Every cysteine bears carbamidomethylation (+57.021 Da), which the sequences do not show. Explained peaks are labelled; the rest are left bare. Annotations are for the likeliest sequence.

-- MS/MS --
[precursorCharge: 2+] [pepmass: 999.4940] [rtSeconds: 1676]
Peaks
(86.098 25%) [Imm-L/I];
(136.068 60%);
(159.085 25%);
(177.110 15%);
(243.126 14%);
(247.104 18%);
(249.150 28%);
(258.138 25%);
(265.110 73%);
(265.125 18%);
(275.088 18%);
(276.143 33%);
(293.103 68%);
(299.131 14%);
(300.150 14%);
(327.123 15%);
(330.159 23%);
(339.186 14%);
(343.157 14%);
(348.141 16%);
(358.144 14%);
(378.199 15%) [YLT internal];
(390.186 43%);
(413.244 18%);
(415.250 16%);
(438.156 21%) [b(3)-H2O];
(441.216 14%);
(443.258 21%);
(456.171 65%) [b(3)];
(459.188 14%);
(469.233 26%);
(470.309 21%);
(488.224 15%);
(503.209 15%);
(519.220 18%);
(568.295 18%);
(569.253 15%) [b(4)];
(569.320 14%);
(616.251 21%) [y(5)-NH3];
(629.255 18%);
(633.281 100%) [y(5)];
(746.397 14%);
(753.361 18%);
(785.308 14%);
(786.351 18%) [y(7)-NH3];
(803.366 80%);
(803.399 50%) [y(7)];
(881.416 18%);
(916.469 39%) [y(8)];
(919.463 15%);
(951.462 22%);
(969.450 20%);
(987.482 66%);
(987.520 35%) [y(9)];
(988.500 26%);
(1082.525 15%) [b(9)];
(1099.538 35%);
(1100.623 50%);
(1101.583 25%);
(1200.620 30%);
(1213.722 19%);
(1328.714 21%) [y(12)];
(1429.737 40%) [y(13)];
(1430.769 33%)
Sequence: EYYLTDLIALGINENEK - 90%
Mods: none
Elemental formula: C90H140N20O31
Calculated monoisotopic mass: 1996.9993 Da
Matched intensity: 27%
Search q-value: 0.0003
Neutral mass: 1996.973 Da

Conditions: Digestion enzyme: trypsin.